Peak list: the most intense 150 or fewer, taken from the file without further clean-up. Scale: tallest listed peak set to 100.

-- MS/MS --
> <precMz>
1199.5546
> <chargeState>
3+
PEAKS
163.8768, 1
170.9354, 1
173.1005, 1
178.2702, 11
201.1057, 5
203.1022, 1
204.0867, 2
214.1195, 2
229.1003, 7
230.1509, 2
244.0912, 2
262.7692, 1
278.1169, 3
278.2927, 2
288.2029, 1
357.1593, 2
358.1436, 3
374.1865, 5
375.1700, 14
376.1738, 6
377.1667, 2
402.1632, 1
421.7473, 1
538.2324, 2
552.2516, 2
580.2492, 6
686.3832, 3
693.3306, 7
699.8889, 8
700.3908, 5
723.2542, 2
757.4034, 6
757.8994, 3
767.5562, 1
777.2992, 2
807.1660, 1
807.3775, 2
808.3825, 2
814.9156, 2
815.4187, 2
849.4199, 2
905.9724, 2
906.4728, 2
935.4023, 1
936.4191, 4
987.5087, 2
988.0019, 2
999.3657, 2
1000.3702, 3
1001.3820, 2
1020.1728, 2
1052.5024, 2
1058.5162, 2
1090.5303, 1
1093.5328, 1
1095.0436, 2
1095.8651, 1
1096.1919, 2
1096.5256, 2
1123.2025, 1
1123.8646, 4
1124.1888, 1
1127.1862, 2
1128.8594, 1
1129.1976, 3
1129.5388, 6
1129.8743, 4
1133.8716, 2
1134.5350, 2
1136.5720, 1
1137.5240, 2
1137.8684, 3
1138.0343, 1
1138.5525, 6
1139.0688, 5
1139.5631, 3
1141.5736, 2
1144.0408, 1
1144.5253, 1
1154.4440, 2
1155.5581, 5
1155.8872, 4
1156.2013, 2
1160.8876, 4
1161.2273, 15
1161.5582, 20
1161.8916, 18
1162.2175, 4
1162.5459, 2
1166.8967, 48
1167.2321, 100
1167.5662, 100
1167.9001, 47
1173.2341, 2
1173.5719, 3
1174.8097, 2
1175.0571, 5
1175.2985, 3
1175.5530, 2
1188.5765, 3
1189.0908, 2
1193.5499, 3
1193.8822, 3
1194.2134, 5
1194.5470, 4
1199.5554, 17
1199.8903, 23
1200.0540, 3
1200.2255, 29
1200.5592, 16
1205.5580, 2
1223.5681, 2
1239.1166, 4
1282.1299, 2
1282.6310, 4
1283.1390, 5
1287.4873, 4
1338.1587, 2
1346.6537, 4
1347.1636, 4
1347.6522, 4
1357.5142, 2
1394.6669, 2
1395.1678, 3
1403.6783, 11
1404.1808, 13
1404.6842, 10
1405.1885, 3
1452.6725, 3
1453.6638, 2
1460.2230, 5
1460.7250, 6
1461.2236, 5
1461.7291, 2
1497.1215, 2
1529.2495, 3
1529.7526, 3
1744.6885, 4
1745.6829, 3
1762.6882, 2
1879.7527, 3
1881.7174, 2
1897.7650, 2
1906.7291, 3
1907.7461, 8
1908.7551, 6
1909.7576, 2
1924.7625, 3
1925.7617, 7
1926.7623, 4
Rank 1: VNNDHINESTVSSQYLS(ph)DDNELSLRPATERI (prob. 95%)
PTMs: phosphorylation on S17
Formula: C146H235N44O60P
Calculated monoisotopic mass: 3595.6428 Da
Mass error: -0.2 ppm
Order taken from the database: V1-N2, N3-H5, S9-V11, S13-S17, N20-L24, P26-E29, R30-I31
Identified fragments:
y2 +RI 288.2029
y6 686.3832
y7++ +R 421.7473
y12++ 699.8889
y13++ +D 757.4034
y14++ +D 814.9156
y19++ 1144.0408
y25++ 1452.6725
b2 +VN 214.1195
b5 +NDH 580.2492
b6 +I 693.3306
b7 +N 807.3775
b8 +E 936.4191
b11 +STV 1223.5681
y15-H3PO4++ 849.4199
y16-H3PO4++ 905.9724
y17-H3PO4++ 987.5087
y19-H3PO4++ 1095.0436
y20-H3PO4++ 1138.5525
y23-H3PO4++ 1282.1299
y24-H3PO4++ 1346.6537
y25-H3PO4++ 1403.6783
y26-H3PO4++ 1460.2230
b11-H2O 1205.5580
a5 552.2516
parent-H3PO4+++ 1166.8967
parent-H2O+++ 1193.5499
parent+++ 1199.5554
y12++ iso1 700.3908
y13++ iso1 757.8994
b7 iso1 808.3825
y14++ iso1 815.4187
y16-H3PO4++ iso1 906.4728
y17-H3PO4++ iso1 988.0019
y20-H3PO4++ iso1 1139.0688
y20-H3PO4++ iso2 1139.5631
y19++ iso1 1144.5253
parent-H3PO4+++ iso1 1167.2321
parent-H3PO4+++ iso2 1167.5662
parent-H3PO4+++ iso3 1167.9001
parent-H2O+++ iso1 1193.8822
parent-H2O+++ iso2 1194.2134
parent-H2O+++ iso3 1194.5470
parent+++ iso1 1199.8903
parent+++ iso2 1200.2255
parent+++ iso3 1200.5592
y23-H3PO4++ iso1 1282.6310
y23-H3PO4++ iso2 1283.1390
y24-H3PO4++ iso1 1347.1636
y24-H3PO4++ iso2 1347.6522
y25-H3PO4++ iso1 1404.1808
y25-H3PO4++ iso2 1404.6842
y25-H3PO4++ iso3 1405.1885
y26-H3PO4++ iso1 1460.7250
y26-H3PO4++ iso2 1461.2236
y26-H3PO4++ iso3 1461.7291

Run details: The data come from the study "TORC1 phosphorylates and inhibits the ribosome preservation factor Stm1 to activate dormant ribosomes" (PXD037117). The study's record names Saccharomyces cerevisiae and Homo sapiens. Sample details: extract: phosphopeptides (Fe(III)-IMAC enrichment). MS instrument: Orbitrap Fusion Lumos.